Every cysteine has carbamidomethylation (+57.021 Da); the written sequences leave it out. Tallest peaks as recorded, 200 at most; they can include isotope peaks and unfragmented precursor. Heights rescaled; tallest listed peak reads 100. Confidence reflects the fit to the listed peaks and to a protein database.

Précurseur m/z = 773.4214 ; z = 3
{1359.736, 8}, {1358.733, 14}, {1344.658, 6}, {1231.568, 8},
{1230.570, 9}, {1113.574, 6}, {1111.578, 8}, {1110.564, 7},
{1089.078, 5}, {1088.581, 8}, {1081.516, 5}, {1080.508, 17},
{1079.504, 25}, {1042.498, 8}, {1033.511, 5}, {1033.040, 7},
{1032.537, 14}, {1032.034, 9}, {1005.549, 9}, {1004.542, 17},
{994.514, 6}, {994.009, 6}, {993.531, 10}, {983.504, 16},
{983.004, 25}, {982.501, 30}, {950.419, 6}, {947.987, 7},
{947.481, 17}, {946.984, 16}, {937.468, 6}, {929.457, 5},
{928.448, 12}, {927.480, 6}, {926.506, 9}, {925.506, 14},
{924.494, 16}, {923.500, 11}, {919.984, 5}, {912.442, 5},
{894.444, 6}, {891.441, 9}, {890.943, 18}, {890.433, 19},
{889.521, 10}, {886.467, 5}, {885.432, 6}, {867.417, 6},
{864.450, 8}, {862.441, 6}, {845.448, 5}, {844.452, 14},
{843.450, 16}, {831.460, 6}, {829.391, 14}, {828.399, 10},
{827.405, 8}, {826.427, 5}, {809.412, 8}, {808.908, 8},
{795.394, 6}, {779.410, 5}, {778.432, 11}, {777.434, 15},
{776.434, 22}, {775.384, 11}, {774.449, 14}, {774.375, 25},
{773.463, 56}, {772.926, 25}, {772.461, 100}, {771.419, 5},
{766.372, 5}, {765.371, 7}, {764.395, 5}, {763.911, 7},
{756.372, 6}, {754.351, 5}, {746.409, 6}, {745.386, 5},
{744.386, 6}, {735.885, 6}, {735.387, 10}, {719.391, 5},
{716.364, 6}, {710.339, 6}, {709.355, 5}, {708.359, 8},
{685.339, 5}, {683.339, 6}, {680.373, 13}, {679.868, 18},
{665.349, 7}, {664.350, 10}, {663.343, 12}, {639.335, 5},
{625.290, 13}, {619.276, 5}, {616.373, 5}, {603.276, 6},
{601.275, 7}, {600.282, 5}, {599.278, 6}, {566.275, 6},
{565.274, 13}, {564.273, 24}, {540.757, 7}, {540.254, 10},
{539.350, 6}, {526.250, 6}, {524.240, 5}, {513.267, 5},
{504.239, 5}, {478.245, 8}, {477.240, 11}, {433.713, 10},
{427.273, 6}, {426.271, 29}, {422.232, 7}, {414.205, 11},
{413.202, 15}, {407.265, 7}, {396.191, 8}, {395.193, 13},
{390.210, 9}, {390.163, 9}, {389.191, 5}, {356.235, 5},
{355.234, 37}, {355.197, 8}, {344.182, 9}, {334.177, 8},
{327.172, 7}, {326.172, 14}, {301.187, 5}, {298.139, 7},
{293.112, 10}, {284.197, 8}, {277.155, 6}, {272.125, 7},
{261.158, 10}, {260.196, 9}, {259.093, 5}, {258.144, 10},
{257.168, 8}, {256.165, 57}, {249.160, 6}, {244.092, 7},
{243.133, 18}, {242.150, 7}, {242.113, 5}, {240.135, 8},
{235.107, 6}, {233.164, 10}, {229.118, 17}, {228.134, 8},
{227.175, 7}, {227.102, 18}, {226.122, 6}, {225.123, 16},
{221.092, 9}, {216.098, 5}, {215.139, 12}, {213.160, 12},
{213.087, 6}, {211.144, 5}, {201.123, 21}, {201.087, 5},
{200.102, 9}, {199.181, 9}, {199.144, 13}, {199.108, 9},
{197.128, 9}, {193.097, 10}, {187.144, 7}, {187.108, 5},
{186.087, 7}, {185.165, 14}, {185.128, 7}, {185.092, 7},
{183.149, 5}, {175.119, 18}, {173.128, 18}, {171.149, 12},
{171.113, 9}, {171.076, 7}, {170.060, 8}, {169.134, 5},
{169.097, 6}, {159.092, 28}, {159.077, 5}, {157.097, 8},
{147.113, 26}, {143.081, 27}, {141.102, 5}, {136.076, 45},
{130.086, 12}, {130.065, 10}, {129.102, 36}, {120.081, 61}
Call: [Carbamyl]-VLVALYEEPEKPNSALDFLK (confidence 90%)
Modified residues: carbamylation on the N-terminus | Molecular formula: C107H168N24O33 | Calculated monoisotopic mass: 2317.2206 Da | Precursor mass error: +9.4 ppm | Intensity explained: 30% | Cleavages seen: 12 of 19 | Source protein: c-Myc-binding protein (MYCBP, Q99417) | Measured neutral mass: 2317.242 Da | Residues the ladder does not order: P9-K11, P12-D17
Explained peaks: 120.081: imm(F), 256.165: b2+, 136.076: imm(Y), 355.234: b3+, 129.102: y1-H2O+, 982.501: y17++, 426.271: b4+, 143.081: b1+, 147.113: y1+, 983.004: y17++ isotope, 890.433: y15++, 679.868: y12++, 947.481: y16++ isotope, 1004.542: y9+, 983.504: y17++ 2nd isotope, 946.984: y16++, 1032.537: y18++ isotope, 1358.733: y12+, 680.373: y12++ isotope, 130.086: y1-NH3+, 735.387: y13-H2O++, 1005.549: y9+ isotope, 1032.034: y18++, 260.196: y2+, 257.168: b2+ isotope, 808.908: y14++, 355.197: internal PEK, 1359.736: y12+ isotope, 284.197: internal LVA, 1088.581: y19++, 809.412: y14++ isotope, 947.987: y16++ 2nd isotope, 407.265: y3+, 1033.040: y18++ 2nd isotope, 744.386: y13++, 735.885: y13-H2O++ isotope, 831.460: b7+, 539.350: b5+, 427.273: b4+ isotope, 1089.078: y19++ isotope, 356.235: b3+ isotope

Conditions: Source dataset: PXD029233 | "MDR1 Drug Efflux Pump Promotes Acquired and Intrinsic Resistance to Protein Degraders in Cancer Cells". The sample was sourced from Homo sapiens. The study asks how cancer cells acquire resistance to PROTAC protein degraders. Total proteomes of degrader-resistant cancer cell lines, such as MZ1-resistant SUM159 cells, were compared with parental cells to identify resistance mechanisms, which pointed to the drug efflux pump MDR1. Conditions of this sample: strain: SUM159; material: cancer cells; resistance: MZ1-resistant; extract: total proteome. Protein digestion was performed with trypsin. The method of fragmentation was HCD.